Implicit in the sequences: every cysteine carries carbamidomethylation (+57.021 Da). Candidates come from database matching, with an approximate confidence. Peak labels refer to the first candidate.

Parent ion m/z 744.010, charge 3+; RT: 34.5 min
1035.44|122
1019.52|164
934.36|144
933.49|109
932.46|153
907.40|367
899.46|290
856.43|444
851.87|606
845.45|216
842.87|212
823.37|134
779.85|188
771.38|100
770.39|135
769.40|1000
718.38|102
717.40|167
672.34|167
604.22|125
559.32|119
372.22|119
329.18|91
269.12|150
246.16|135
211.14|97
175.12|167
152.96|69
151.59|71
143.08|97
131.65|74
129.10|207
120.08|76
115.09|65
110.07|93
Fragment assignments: 110.07: immonium H, 115.09: a2, 120.08: immonium F, 143.08: b2, 175.12: y1, 269.12: b4-H2O, 329.18: internal ASGL, 672.34: b8, 769.40: y8, 779.85: b16(2+), 823.37: y16(2+), 842.87: y17-H2O(2+), 851.87: y17(2+), 856.43: y9, 907.40: y18-NH3(2+)
Best match: AASGLQGSFESDSHSPPQASGGR
Probability: 90%
Alternatives: none found
Modified residues: none
Formula: C91H140N30O36
Matched intensity: 59%
Bonds covered: 8 of 22
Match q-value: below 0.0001
Protein's organism: Toxoplasma gondii
Observed mass: 2229.008 Da
Stretches of unproven order: S3-Q6, F9-H14, P17-G22

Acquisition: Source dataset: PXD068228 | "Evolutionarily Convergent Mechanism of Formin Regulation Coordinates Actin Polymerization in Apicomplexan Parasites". Sample origin: Toxoplasma gondii ME49. Bead-bound proteins boiled in reducing buffer, partly separated on 12% Bis-Tris gel, Coomassie-stained, excised, reduced, alkylated, trypsin-digested in gel; 2 h C18 nanoLC on Orbitrap Eclipse, data-dependent HCD MS2. The sample: strain: ME49; extract: in-gel tryptic digest. The proteins had been digested by trypsin. Instrument of acquisition: Orbitrap Eclipse.